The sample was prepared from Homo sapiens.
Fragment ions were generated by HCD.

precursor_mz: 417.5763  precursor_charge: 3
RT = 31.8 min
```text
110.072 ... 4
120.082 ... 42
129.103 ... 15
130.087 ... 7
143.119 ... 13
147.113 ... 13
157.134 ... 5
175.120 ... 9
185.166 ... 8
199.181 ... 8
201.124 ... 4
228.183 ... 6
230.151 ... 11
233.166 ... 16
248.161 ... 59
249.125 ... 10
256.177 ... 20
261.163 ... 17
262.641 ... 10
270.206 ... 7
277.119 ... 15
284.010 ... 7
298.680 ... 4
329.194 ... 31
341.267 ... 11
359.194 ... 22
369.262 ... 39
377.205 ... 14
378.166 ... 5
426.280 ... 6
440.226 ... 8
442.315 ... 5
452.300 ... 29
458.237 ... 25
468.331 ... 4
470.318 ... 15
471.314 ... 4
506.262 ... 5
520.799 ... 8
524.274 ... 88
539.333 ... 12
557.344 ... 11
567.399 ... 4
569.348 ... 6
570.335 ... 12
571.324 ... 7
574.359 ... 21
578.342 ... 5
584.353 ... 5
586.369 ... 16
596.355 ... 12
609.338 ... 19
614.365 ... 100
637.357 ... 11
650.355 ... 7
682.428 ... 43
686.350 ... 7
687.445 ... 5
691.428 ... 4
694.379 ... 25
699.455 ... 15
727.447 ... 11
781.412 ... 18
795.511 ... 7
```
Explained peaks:
mz,ion
120.082,F immonium
129.103,y1-H2O
130.087,y1-NH3
147.113,y1
228.183,a2
230.151,y2-H2O
248.161,y2
249.125,int FE-CO
256.177,b2
262.641,y4 2+
277.119,int FE
298.680,b6-H2O 2+
341.267,a3
359.194,y3-H2O
369.262,b3
377.205,y3
378.166,int FET
452.300,b4-H2O
506.262,y4-H2O
524.274,y4
539.333,b5-H2O
557.344,b5
586.369,a6
596.355,b6-H2O
614.365,b6
637.357,y5
694.379,y6
699.455,a7
727.447,b7
781.412,y7
Best match: RVLTSGIFETK, probability 0.99
Chemical formula: C56H95N15O17
Theoretical neutral mass: 1249.7030 Da
Mass error: +3.2 ppm
Share of listed intensity explained: 65%
Cleavages seen: 9 of 10
From protein: Guanine nucleotide-binding protein G(s) subunit alpha isoforms short (GNAS, P63092)
Position in protein: 201-211
Species: Homo sapiens
Observed mass: 1249.707 Da